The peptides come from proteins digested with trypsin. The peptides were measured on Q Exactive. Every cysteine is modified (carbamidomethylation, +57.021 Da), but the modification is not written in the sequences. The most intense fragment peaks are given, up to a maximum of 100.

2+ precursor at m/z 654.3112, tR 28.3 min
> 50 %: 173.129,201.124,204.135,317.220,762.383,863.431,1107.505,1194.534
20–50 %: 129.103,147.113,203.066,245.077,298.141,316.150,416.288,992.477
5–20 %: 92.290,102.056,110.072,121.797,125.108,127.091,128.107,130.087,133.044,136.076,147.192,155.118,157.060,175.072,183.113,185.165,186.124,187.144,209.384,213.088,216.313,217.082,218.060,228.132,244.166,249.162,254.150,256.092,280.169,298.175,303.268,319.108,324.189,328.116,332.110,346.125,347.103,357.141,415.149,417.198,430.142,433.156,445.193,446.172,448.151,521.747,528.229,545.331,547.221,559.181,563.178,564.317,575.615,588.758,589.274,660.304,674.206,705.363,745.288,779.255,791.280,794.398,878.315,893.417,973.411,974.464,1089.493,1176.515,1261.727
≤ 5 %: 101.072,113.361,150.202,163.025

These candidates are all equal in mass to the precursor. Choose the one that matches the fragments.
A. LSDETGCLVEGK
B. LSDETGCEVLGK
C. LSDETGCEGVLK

B. b and y ions matched to peaks: 12 for A, 14 for B and 12 for C.

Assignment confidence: near certain
Fragment assignments:
m/z 204.135: y2
m/z 173.129: a2
m/z 863.431: y8
m/z 762.383: y7
m/z 317.220: y3
m/z 201.124: b2
m/z 1194.534: y11
m/z 1107.505: y10
m/z 245.077: internal DE
m/z 416.288: y4
m/z 992.477: y9
m/z 316.150: b3
m/z 298.141: b3-H2O
m/z 129.103: y1-H2O
m/z 147.113: y1
m/z 203.066: internal SD
m/z 332.110: internal SDE
m/z 217.082: internal DE-CO
m/z 347.103: internal GCE
m/z 705.363: y6
m/z 446.172: internal GCEV
m/z 183.113: b2-H2O
m/z 545.331: y5
m/z 186.124: y2-H2O
m/z 130.087: y1-NH3
m/z 974.464: y9-H2O
m/z 1176.515: y11-H2O
m/z 346.125: internal DET
m/z 445.193: b4
m/z 328.116: internal DET-H2O
m/z 102.056: imm E
m/z 175.072: internal SD-CO
m/z 133.044: imm C(cam)
m/z 448.151: internal ETGC
m/z 417.198: a4
m/z 1089.493: y10-H2O
m/z 528.229: b5-H2O
m/z 218.060: internal GC
m/z 433.156: internal SDET
m/z 319.108: internal TGC
m/z 745.288: b7-H2O